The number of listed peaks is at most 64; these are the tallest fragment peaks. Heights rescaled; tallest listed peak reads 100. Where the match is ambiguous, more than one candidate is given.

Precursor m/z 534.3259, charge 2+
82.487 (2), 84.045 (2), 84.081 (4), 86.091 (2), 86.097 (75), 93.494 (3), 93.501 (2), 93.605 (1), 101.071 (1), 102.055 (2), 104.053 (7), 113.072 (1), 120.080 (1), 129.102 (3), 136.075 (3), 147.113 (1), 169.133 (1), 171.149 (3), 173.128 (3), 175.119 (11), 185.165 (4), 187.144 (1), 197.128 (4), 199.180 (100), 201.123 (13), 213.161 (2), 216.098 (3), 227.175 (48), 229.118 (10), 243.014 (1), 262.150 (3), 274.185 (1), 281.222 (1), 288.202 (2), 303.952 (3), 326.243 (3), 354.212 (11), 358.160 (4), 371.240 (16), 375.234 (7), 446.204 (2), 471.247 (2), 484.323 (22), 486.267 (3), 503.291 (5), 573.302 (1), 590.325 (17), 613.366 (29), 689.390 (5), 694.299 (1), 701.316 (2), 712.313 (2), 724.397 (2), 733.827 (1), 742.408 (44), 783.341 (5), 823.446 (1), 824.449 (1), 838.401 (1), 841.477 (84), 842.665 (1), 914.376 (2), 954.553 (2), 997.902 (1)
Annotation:
- 84.045: E-H2O immonium
- 86.097: L/I immonium
- 102.055: E immonium
- 169.133: internal PV-CO
- 175.119: y1
- 185.165: internal IV-CO
- 197.128: internal PV
- 199.180: a2
- 201.123: internal VE-CO
- 213.161: internal IV
- 227.175: b2
- 229.118: internal VE
- 274.185: y2
- 326.243: b3
- 354.212: y3-NH3
- 358.160: internal VEE
- 371.240: y3
- 471.247: internal IVEE
- 484.323: y4
- 613.366: y5
- 724.397: y6-H2O
- 742.408: y6
- 824.449: y7-NH3
- 841.477: y7
- 954.553: y8
Best candidate: LIVEELPVR (prob. 99%)
Modified residues: none
Theoretical neutral mass: 1066.6386 Da
Precursor error: -1.3 ppm
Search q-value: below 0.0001
Protein match: Titin (Ttn, A2ASS6)
Organism: Mus musculus
Residues the ladder does not order: none

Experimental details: Biological source: Mus musculus. The protease used was trypsin. The fragmentation method was HCD, and the measurements were made on Q Exactive HF.